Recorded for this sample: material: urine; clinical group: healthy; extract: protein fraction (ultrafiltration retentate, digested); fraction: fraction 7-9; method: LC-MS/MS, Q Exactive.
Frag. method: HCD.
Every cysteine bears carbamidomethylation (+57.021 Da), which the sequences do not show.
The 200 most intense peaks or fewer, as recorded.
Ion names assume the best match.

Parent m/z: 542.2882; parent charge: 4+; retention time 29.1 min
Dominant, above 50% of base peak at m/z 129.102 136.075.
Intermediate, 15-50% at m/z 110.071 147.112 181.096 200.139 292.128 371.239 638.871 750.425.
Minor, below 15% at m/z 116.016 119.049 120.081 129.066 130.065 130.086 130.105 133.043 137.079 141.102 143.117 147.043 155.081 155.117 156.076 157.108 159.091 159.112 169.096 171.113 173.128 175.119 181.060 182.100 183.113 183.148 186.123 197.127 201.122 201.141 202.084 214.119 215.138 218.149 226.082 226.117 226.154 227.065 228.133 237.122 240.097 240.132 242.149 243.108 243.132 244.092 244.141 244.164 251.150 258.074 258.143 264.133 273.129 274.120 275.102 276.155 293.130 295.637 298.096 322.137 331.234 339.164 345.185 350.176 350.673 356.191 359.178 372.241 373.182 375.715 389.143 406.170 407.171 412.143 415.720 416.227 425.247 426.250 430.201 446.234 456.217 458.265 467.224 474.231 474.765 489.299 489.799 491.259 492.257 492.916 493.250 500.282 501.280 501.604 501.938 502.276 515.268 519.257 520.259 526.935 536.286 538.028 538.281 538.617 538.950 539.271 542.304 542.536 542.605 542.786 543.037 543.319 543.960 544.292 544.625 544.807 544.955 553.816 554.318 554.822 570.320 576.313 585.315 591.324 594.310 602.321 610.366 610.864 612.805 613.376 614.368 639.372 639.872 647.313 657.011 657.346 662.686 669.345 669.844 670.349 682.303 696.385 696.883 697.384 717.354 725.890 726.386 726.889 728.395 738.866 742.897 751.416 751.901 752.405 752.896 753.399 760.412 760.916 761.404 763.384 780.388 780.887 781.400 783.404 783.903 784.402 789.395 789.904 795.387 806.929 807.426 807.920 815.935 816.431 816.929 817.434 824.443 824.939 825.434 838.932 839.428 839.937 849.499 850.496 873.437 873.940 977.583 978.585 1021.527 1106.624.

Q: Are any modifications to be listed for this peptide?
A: Negative.

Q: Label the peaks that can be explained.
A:
- y1 +R, 175.12
- y3 +PV, 371.24
- y3^2, 186.12
- y4 +E, 500.28
- y6 +HL, 750.43
- y6^2, 375.72
- y7 +V, 849.50
- y7^2, 425.25
- y8 +K, 977.58
- y8^2, 489.30
- y9 +E, 1106.62
- y9^2, 553.82
- y10^2 +L, 610.37
- y11^2 +G, 638.87
- y12^2 +D, 696.39
- y13^2 +Q, 760.41
- y14^2 +Q, 824.44
- b2 +YQ, 292.13
- b3 +N, 406.17
- b4 +L, 519.26
- b5 +Q, 647.31
- y1-H2O, 157.11
- y9-H2O^2, 544.81
- y13-H2O^2, 751.42
- y13-NH3^2, 751.90
- y14-NH3^2, 815.94
- b2-H2O, 274.12
- b2-NH3, 275.10
- b3-NH3, 389.14
- a2, 264.13
- a4, 491.26
- p-NH3^4, 538.03
- GL-CO internal, 143.12
- GL internal, 171.11
- PV internal, 197.13
- NL-CO internal, 200.14
- LE-CO internal, 215.14
- NL internal, 228.13
- EK-H2O internal, 240.13
- LQ internal, 242.15
- QN internal, 243.11
- LE internal, 243.13
- QD internal, 244.09
- HL internal, 251.15
- EK internal, 258.14
- QNL internal, 356.19
- immonium H, 110.07
- immonium Y, 136.08
- immonium Y iso1, 137.08
- NL-CO internal iso1, 201.14
- b2 iso1, 293.13
- y3 iso1, 372.24
- b3 iso1, 407.17
- y8^2 iso1, 489.80
- b4 iso1, 520.26
- y9^2 iso1, 554.32
- y9^2 iso2, 554.82
- y10^2 iso1, 610.86
- y11^2 iso1, 639.37
- y11^2 iso2, 639.87
- y12^2 iso1, 696.88
- y12^2 iso2, 697.38
- y13-NH3^2 iso1, 752.41
- y13^2 iso1, 760.92
- y14-NH3^2 iso1, 816.43
- y14-NH3^2 iso2, 816.93
- y14-NH3^2 iso3, 817.43
- y7 iso1, 850.50
- y8 iso1, 978.59

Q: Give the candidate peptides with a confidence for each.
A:
#1 YQNLQQDGLEKVHLEPVR (99%)

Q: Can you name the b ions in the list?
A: b2, b3, b4 and b5.

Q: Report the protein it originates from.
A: Carboxypeptidase Q (CPQ, Q9Y646), residues 92 to 109.